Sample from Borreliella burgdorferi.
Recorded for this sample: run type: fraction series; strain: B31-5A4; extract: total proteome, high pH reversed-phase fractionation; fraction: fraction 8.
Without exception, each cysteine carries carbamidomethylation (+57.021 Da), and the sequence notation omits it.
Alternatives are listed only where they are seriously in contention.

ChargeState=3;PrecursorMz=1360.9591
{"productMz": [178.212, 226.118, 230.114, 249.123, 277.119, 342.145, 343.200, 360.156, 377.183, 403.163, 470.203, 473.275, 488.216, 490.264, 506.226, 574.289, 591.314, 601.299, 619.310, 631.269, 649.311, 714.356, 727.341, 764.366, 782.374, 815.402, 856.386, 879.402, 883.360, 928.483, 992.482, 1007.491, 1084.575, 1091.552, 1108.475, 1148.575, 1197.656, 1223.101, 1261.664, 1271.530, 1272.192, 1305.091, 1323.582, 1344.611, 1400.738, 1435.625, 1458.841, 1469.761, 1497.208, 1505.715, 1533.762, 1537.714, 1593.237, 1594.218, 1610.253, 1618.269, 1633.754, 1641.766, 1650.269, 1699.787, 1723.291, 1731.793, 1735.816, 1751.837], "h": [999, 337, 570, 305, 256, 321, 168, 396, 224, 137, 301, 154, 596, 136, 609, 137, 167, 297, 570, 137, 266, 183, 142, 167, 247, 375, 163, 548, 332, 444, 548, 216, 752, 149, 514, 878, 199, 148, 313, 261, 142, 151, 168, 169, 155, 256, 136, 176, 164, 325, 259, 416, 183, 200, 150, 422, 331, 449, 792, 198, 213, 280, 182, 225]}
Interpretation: unassigned